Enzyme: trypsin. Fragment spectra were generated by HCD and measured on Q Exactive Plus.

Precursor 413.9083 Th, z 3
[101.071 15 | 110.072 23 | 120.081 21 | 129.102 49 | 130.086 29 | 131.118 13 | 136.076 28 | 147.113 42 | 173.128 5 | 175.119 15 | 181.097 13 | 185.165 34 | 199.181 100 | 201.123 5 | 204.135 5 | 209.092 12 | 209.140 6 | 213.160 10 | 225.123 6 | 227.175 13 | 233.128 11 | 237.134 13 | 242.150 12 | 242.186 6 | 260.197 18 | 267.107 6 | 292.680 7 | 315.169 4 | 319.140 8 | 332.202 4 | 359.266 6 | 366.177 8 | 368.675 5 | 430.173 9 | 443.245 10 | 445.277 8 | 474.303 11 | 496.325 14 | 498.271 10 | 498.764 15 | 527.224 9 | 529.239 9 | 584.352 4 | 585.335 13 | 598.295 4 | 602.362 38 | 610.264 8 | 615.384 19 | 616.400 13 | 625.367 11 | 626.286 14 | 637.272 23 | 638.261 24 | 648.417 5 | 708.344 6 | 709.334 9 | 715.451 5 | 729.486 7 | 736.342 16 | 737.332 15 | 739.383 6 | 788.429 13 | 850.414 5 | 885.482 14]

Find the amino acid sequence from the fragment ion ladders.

The precursor, m/z 413.9083 with charge state 3+, has neutral mass 1238.703 Da.

With water plus a proton (19.018) as the starting point, the y ladder from the C-terminus reads:
y1 147.113: +128.095 = K
y2 260.197: +113.084 = L/I
y3 359.266: +99.069 = V
y4 496.325: +137.059 = H
y5 625.367: +129.042 = E
y6 788.429: +163.062 = Y
y7 885.482: +97.053 = P
Spacing between the final y ion and MH+: 354.23 = a gap that this step does not resolve

That gives [gap 354.23]PYEHVLK; these steps do not settle the rest. Mass does not tell L from I, so L stands for either.

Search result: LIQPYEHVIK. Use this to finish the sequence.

- LIQ: calculated 354.227, observed 354.23
The peptide's calculated mass is 1238.702 Da.

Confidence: confident, 99%
Identified fragments: Q immonium (101.071); H immonium (110.072); y1-H2O (129.102); y1-NH3 (130.086); Y immonium (136.076); y1 (147.113); a2 (199.181); b2 (227.175); y2-H2O (242.186); y2 (260.197); y3 (359.266); internal EHV (366.177); internal YEH (430.173); y7++ (443.245); y4 (496.325); y8-H2O++ (498.271); y8-NH3++ (498.764); internal PYEH (527.224); internal YEHV (529.239); y5 (625.367); y6 (788.429); y7 (885.482)